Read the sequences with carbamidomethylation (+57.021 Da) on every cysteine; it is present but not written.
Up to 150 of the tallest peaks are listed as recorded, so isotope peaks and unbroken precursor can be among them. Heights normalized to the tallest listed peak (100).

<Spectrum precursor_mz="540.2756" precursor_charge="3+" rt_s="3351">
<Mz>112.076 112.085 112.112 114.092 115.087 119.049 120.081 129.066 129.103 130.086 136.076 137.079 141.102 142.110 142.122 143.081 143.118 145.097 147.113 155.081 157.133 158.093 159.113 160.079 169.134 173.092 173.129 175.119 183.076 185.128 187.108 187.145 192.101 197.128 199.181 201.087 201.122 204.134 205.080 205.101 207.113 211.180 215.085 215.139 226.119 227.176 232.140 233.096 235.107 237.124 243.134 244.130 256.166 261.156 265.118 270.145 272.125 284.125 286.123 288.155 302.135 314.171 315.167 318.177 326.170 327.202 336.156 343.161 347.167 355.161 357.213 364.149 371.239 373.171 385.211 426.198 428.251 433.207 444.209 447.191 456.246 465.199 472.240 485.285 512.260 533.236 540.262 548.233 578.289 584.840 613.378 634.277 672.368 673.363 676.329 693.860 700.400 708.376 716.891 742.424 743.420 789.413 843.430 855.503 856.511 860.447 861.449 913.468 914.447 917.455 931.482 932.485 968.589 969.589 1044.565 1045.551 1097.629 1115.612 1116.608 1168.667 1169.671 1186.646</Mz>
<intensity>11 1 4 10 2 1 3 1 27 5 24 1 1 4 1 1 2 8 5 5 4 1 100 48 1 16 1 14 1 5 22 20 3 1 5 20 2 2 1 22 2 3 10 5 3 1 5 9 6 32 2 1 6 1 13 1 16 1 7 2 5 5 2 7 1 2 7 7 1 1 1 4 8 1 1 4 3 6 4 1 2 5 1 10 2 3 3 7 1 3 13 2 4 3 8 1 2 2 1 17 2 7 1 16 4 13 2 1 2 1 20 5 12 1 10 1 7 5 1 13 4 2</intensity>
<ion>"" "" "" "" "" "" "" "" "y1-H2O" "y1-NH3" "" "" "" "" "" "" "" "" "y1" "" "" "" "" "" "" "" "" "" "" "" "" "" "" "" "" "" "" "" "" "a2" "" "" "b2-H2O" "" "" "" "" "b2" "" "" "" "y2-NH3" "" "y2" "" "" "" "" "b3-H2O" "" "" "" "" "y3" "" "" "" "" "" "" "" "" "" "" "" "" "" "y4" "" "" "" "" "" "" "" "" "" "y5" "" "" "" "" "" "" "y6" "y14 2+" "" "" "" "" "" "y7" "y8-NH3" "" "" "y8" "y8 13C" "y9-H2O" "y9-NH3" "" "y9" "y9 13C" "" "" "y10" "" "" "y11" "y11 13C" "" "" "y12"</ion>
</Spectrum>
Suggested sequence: MTAEAALAALKDDGNK (confident, 99%)
PTMs: none | Chemical formula: C67H115N19O25S | Monoisotopic mass: 1617.8032 Da | Precursor mass error: +1.1 ppm | Matched intensity: 23% | Bonds covered: 13 of 15
Further peaks fit a co-eluting peptide: SVTYAELLEKNPVR, charge 3, m/z 540.30; its peaks: y1 175.119, b2 187.108, b3 288.155, y3 371.239, y4 485.285, y5 613.378, y6 742.424, y7 855.503, y8 968.589, y9 1097.629, y10 1168.667

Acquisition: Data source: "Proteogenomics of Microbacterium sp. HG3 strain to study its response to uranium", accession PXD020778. The sample originates from Microbacterium sp. Sample details: strain: HG3. Enzymatic digestion was performed using trypsin. Mass spectrometer used: Q Exactive HF.